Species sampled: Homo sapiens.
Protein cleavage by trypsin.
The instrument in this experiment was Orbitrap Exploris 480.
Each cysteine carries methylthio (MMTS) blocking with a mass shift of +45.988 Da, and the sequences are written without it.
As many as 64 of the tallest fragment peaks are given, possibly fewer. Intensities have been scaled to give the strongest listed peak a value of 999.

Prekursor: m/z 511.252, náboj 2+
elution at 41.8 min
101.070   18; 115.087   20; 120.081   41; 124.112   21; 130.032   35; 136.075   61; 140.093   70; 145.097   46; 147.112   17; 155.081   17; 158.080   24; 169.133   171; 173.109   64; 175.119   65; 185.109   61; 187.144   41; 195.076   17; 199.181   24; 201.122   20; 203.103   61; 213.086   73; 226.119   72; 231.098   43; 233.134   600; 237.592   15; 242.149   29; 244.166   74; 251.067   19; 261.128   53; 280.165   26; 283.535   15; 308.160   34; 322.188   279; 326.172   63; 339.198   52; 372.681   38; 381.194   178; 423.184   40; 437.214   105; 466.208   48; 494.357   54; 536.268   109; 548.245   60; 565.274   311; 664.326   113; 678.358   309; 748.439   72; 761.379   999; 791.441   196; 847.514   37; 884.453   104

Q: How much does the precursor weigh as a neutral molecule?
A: Multiplying (m/z − 1.00728) by 2 gives a neutral mass of 1020.489 Da.

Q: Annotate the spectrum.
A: y1+ at 175.119 | y3+ at 423.184 | y4+ at 536.268 | y5+ at 664.326 | y6+ at 761.379 | y6++ at 381.194 | b2+ at 261.128 | y6-NH3++ at 372.681 | a2+ at 233.134 | internal PQ at 226.119 | internal QL at 242.149 | immonium Q at 101.070

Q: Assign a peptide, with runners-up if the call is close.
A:
- M[Oxidation]LPQLVCR: 0.95
Another precursor seems to contribute: ETLLQDFR/2 at m/z 511.27, with b2+ at 231.098 | y2+ at 322.188 | y3+ at 437.214 | y4+ at 565.274 | y5+ at 678.358 | y6+ at 791.441